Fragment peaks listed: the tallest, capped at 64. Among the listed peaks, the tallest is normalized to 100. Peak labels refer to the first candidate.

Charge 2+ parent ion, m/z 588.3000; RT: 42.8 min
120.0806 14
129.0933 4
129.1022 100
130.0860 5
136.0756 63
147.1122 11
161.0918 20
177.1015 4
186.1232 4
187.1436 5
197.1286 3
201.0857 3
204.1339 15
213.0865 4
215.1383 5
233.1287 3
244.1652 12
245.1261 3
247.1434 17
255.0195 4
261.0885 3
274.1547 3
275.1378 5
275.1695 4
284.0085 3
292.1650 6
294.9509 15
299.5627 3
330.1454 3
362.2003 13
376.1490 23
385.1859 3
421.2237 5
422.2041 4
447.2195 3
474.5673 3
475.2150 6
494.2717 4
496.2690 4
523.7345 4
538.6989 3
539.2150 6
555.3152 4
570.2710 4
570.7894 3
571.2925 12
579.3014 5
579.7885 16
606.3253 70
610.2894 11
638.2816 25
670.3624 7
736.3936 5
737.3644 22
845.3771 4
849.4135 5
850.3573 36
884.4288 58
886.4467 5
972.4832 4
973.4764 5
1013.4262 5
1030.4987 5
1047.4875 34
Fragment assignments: [(120.0806, "immonium F"), (129.1022, "y1-H2O"), (130.0860, "y1-NH3"), (136.0756, "immonium Y"), (147.1122, "y1"), (186.1232, "y2-H2O"), (204.1339, "y2"), (245.1261, "int(PF)"), (274.1547, "b2-H2O"), (275.1378, "b2-NH3"), (275.1695, "y3"), (292.1650, "b2"), (362.2003, "y4"), (421.2237, "b3-H2O"), (422.2041, "b3-NH3"), (570.2710, "b4"), (579.3014, "prec-H2O 2+"), (579.7885, "prec-NH3 2+"), (606.3253, "y6"), (737.3644, "y7"), (884.4288, "y8"), (1047.4875, "y9")]
What it could be:
1. KYFMPFSAGK [very strong]
Mods: none
Chemical formula: C57H82N12O13S
Theoretical neutral mass: 1174.5845 Da
Precursor mass error: +0.8 ppm
Explained intensity: 60%
Protein match: Cytochrome P450 2C9 (CYP2C9, P11712)
Residues: 423-432
Protein's organism: Homo sapiens
Measured neutral mass: 1174.585 Da

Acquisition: The sample material stems from Homo sapiens. These are HCD spectra.